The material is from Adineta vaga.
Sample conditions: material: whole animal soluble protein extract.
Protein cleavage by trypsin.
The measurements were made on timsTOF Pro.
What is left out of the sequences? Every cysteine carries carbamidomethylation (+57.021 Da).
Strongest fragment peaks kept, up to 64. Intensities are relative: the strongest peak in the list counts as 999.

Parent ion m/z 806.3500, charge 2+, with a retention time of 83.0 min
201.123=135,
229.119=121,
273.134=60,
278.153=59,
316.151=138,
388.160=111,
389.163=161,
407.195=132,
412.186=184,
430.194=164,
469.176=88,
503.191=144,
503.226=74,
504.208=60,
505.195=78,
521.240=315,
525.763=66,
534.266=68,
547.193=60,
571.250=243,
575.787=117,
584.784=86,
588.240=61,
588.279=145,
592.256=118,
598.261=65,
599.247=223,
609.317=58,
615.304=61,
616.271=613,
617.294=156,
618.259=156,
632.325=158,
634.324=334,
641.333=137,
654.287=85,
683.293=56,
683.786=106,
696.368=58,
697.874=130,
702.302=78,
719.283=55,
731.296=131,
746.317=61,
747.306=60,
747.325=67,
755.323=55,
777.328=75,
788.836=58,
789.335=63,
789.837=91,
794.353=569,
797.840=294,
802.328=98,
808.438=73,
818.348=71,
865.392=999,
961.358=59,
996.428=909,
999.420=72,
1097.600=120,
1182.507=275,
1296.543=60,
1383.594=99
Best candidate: DISNWMACLNEMK - 99%
Formula: C67H106N18O22S3
Mass error: -2.3 ppm
Bonds covered: 10 of 12
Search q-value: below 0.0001
Observed mass: 1610.685 Da
Order not shown by the fragments: D1-I2, M12-K13
Peak identities:
201.12,a2+
229.12,b2+
278.15,y2+
316.15,b3+
388.16,SNW internal
389.16,y6-NH3++
407.20,y3+
412.19,b4-H2O+
430.19,b4+
503.23,y4-H2O+
504.21,y4-NH3+
521.24,y4+
588.28,a5+
598.26,b5-H2O+
599.25,b5-NH3+
616.27,b5+
617.29,y5-NH3+
634.32,y5+
683.29,y11-H2O++
683.79,y11-NH3++
747.31,b6+
777.33,y6-NH3+
794.35,y6+
797.84,precursor-NH3++
818.35,b7+
865.39,y7+
961.36,b8-NH3+
996.43,y8+
1182.51,y9+
1296.54,y10+
1383.59,y11+